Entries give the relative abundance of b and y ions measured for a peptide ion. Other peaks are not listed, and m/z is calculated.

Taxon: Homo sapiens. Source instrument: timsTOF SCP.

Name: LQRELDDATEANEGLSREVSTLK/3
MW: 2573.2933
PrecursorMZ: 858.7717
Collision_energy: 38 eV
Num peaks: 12
361.245 94 y_3
547.345 46 y_5
586.283 100 b_10^2
666.859 64 y_12^2
743.344 88 b_13^2
755.405 63 b_6
852.942 69 y_16^2
870.432 30 b_7
949.964 33 b_17^2
1089.032 32 y_20^2
1089.626 43 y_10
1107.535 33 b_20^2

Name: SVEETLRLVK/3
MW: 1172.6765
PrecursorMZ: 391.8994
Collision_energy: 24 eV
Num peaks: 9
365.253 71 y_6^2
429.774 100 y_7^2
494.295 67 y_8^2
515.366 58 y_4
543.830 64 y_9^2
628.450 44 y_5
729.498 49 y_6
858.541 32 y_7
987.583 69 y_8

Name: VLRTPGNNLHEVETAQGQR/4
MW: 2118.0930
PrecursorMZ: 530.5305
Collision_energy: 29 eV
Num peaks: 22
360.199 84 y_3
426.738 27 b_8^2
470.309 8 b_4
483.280 39 b_9^2
488.258 100 y_4
551.809 28 b_10^2
559.295 51 y_5
577.781 35 y_10^2
616.331 71 b_11^2
624.383 37 b_6
634.323 38 y_11^2
660.342 24 y_6
665.865 42 b_12^2
730.386 27 b_13^2
738.426 22 b_7
748.366 14 y_13^2
780.910 45 b_14^2
789.385 16 y_7
816.429 24 b_15^2
852.469 12 b_8
888.453 23 y_8
965.553 9 b_9

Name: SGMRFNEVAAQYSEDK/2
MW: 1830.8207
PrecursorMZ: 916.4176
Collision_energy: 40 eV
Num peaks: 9
262.140 100 y_2
391.182 95 y_3
478.214 74 y_4
641.278 24 y_5
822.356 49 b_7
911.411 62 y_8
1010.479 74 y_9
1191.557 79 b_11
1400.633 67 y_12

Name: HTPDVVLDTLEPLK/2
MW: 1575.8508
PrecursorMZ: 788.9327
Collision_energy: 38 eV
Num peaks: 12
239.114 82 b_2
357.250 65 y_3
451.194 100 b_4
486.292 97 y_4
599.376 84 y_5
649.330 50 b_6
700.424 88 y_6
815.451 50 y_7
877.441 53 b_8
1126.672 17 y_10
1338.751 30 y_12
1439.799 54 y_13

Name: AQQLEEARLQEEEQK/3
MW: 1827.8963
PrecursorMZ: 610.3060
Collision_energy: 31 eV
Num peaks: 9
404.214 60 y_3
441.246 100 b_4
533.257 80 y_4
662.299 55 y_5
694.836 95 y_11^2
751.378 19 y_12^2
815.408 73 y_13^2
879.437 45 y_14^2
1388.665 23 y_11

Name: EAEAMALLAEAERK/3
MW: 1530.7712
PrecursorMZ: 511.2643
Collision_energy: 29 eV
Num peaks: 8
401.167 54 b_4
465.274 86 y_8^2
500.793 98 y_9^2
503.294 50 y_4
632.336 100 y_5
703.373 62 y_6
816.457 83 y_7
1000.579 8 y_9

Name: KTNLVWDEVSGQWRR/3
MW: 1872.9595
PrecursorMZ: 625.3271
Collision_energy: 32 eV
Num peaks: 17
230.150 80 b_2
509.265 87 y_8^2
543.285 20 b_9^2
556.345 65 b_5
566.778 76 y_9^2
659.818 85 y_10^2
702.379 38 y_5
709.352 86 y_11^2
742.425 52 b_6
765.894 100 y_12^2
772.381 74 b_13^2
789.411 30 y_6
822.916 93 y_13^2
850.431 65 b_14^2
857.452 16 b_7
873.440 91 y_14^2
888.480 30 y_7

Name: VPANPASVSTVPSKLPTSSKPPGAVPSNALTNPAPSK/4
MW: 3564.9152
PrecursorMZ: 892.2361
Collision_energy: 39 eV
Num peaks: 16
331.198 88 y_3
382.208 88 b_4
402.235 61 y_4
613.330 84 y_6
668.367 96 b_14^2
724.909 100 b_15^2
736.399 45 b_8
809.433 49 y_17^2
867.475 75 b_18^2
898.499 33 y_9
924.479 37 b_10
1012.542 9 y_10
1023.547 40 b_11
1023.565 63 b_21^2
1059.563 75 y_22^2
1207.632 34 b_13

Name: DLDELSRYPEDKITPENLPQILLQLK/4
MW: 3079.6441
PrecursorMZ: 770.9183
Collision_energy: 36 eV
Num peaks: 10
476.813 100 y_8^2
614.424 49 y_5
727.508 31 y_6
855.566 21 y_7
951.460 64 b_16^2
952.619 68 y_8
992.468 59 b_8
1008.481 43 b_17^2
1065.023 44 b_18^2
1179.746 7 y_10